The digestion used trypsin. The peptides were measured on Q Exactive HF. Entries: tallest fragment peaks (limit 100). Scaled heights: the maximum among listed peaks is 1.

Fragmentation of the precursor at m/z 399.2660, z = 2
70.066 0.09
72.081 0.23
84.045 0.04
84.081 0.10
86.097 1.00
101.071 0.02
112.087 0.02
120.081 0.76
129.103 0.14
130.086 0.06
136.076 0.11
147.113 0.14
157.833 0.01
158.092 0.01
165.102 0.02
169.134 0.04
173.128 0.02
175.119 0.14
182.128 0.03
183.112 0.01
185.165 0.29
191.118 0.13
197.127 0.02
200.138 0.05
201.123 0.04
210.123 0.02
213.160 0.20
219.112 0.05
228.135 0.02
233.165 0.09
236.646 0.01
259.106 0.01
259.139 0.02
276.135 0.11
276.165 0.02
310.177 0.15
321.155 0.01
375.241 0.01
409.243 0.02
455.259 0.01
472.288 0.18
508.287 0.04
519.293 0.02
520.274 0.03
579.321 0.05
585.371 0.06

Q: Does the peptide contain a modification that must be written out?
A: The answer is no.

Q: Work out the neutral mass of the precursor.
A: (m/z − 1.00728) × 2 = 796.517 Da.

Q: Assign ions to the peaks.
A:
175.119 → y1 +R
276.165 → y2 +T
472.288 → y4 +PV
236.646 → y4(2+)
585.371 → y5 +L
213.160 → b2 +VL
158.092 → y1-17
259.139 → y2-17
455.259 → y4-17
228.135 → y4-17(2+)
185.165 → a2
169.134 → PV-28 internal
173.128 → VT-28 internal
183.112 → VT-18 internal
197.127 → PV internal
201.123 → VT internal
70.066 → immonium P
72.081 → immonium V
86.097 → immonium L/I
112.087 → immonium R-17

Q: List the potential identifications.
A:
- VLLPVTR: 95%

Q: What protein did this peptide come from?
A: 5-formyltetrahydrofolate cyclo-ligase (NMQ05_13395, A0ACD4B3L1, Microbacterium maritypicum), residues 77 to 83; it is shared, with other genes numbering 2.

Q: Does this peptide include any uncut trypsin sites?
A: Missed cleavages: none.